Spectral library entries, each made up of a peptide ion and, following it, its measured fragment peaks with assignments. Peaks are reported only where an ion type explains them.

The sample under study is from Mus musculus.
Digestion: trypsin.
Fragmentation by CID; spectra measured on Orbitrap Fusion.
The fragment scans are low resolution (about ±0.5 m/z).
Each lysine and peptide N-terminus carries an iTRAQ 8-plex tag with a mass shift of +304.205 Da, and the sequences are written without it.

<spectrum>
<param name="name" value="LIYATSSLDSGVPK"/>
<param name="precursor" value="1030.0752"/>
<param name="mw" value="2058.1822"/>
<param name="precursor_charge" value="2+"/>
<MZ>418.33 451.37 531.43 548.44 549.43 694.40 704.39 765.51 791.42 866.58 906.61 907.60 1106.61 1135.66 1193.73 1268.79 1294.77 1295.81 1365.79 1511.88 1512.89 1528.82 1529.87 1641.95</MZ>
<relInt>0.19 0.10 0.16 1.00 0.23 0.10 0.12 0.11 0.16 0.10 0.15 0.08 0.09 0.12 0.10 0.29 0.10 0.08 0.12 0.69 0.59 0.14 0.13 0.09</relInt>
<ion>"b1" "y1" "b2" "y2" "y2 isotope" "b3" "y4" "b4" "y5" "b5" "y6" "y6 isotope" "y8" "b8-H2O" "y9" "b9" "y10" "y10 isotope" "y11" "b12" "b12 isotope" "y12" "y12 isotope" "y13"</ion>
</spectrum>
Confidence in the match: very likely

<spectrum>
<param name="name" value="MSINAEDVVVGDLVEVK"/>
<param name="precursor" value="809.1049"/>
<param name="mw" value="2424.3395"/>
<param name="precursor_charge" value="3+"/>
<MZ>451.33 550.43 582.81 632.30 679.49 681.90 767.89 778.55 779.56 824.52 873.99 895.61 938.49 988.05 1063.69 1064.57 1065.63 1164.64 1165.63 1263.69 1362.81</MZ>
<relInt>0.84 0.60 0.29 0.76 1.00 0.52 0.22 0.57 0.29 0.51 0.71 0.18 0.24 0.24 0.21 0.12 0.17 0.20 0.11 0.18 0.19</relInt>
<ion>"y1" "y2" "b8^2+" "b9^2+" "y3" "b10^2+" "b12^2+" "y4" "y4 isotope" "b13^2+" "b14^2+" "y14^2+" "b15^2+" "b16^2+" "y7" "y7 isotope" "b7" "b8" "b8 isotope" "b9" "b10"</ion>
</spectrum>
Confidence in the match: near certain